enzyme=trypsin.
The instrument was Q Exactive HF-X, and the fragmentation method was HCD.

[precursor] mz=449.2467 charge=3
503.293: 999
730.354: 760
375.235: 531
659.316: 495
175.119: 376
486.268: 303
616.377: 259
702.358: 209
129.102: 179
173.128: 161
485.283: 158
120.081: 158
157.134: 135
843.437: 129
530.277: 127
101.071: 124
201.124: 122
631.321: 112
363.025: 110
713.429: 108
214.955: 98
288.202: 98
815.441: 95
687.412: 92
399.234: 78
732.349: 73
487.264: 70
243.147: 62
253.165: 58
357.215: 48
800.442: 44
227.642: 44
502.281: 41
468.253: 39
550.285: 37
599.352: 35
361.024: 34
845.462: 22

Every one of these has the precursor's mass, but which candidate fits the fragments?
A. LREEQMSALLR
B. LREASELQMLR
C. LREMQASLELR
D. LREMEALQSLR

D
Number of matched b and y ions: 3 for A, 3 for B, 4 for C and 11 for D.

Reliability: 99%
Identified fragments: imm. Q (101.07) | internal-SL-CO (173.13) | y(1) (175.12) | internal-SL (201.12) | y(4)-H2O(2+) (243.15) | b(2)-NH3 (253.17) | y(2) (288.20) | y(3) (375.24) | b(3) (399.23) | y(4)-H2O (485.28) | y(4)-NH3 (486.27) | a(4) (502.28) | y(4) (503.29) | b(4) (530.28) | y(5)-NH3 (599.35) | y(5) (616.38) | a(5) (631.32) | b(5) (659.32) | y(6) (687.41) | a(6) (702.36) | b(6) (730.35) | a(7) (815.44) | b(7) (843.44)